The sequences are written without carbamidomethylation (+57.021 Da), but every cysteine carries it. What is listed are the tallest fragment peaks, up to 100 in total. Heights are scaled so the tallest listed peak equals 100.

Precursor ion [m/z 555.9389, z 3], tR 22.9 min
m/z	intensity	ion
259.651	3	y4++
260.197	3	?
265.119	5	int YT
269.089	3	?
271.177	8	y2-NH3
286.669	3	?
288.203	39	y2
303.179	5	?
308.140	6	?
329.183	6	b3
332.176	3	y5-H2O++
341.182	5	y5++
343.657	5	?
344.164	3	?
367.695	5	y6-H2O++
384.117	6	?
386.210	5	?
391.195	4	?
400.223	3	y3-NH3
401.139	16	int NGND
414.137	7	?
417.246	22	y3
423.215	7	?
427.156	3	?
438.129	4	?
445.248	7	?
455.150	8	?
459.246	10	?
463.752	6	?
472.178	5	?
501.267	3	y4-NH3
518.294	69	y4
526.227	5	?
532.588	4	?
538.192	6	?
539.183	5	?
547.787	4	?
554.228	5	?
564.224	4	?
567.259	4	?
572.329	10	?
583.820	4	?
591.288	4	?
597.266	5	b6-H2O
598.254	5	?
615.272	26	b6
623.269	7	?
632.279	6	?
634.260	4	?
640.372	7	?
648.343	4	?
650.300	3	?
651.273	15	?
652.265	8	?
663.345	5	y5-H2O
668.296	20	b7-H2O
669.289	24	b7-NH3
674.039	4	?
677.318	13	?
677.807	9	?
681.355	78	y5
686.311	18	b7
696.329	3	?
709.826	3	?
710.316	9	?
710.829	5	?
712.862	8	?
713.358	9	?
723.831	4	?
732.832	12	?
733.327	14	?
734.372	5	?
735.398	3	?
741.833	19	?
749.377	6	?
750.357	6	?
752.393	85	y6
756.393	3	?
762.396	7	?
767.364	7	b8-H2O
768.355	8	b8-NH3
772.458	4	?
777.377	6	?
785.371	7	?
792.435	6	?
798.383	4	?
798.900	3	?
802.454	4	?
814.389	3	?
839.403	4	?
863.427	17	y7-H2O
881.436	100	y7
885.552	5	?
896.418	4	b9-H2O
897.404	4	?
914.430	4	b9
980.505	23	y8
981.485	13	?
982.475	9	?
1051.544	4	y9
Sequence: TINGNDAVEAYTELR
Reliability: 99%
Alternatives: none
Modified residues: none
Monoisotopic mass: 1664.8006 Da
Matched intensity: 59%
Bonds covered: 9 of 14
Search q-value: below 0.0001
Precursor neutral mass: 1664.795 Da

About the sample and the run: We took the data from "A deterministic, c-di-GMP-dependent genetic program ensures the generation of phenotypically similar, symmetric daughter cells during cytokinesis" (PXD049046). Derived from Myxococcus xanthus. Sample conditions: material: cells; treatment: biotin 100 µM and cephalexin 35 µg/ml; time: 4 h; medium: 1% CTT liquid medium; extract: streptavidin enrichment of biotinylated proteins, on-bead tryptic digest. Peptides were generated by digestion with trypsin. Which instrument and fragmentation? Orbitrap Exploris 480 and HCD.